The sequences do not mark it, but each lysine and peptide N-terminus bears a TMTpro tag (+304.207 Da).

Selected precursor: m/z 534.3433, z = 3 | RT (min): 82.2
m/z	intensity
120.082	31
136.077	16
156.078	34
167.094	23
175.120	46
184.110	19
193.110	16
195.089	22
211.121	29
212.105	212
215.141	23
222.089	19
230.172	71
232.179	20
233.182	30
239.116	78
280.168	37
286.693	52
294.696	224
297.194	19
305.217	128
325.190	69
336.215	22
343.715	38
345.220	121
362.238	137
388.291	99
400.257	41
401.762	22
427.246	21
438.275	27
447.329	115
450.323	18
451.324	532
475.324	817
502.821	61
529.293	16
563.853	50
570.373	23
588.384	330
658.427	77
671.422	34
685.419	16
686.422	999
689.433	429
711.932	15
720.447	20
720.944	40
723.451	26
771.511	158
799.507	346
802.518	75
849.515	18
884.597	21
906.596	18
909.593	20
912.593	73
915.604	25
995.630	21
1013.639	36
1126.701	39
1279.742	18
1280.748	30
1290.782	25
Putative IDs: {"GLPNLITHK": 0.99}
Mods: only the fixed ones; Calculated monoisotopic mass: 1599.9958 Da; Precursor error: +7.7 ppm; Share of listed intensity explained: 84%; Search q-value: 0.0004; Species: Mus musculus; Measured neutral mass: 1600.008 Da
Peak identities: 686.422 is b4, 475.324 is b2, 451.324 is y1, 689.433 is y3, 799.507 is b5, 588.384 is y2, 294.696 is y2^2, 212.105 is internal PN, 771.511 is a5, 362.238 is b1, 305.217 is whole tag, 345.220 is y3^2, 447.329 is a2, 239.116 is internal TH, 658.427 is a4, 802.518 is y4, 912.593 is b6, 325.190 is internal LPN, 563.853 is y7^2, 1126.701 is y7, 1013.639 is b7, 671.422 is y3-H2O, 211.121 is internal TH-CO, 438.275 is internal LPNL, 915.604 is y5, 570.373 is y2-H2O, 215.141 is internal IT, 336.215 is y3-H2O^2, 401.762 is y4^2, 884.597 is a6, 995.630 is b7-H2O, 184.110 is internal PN-CO

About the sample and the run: The sample was taken from Mus musculus. The proteins underwent trypsin digestion. Measured on Orbitrap Exploris 480 (HCD).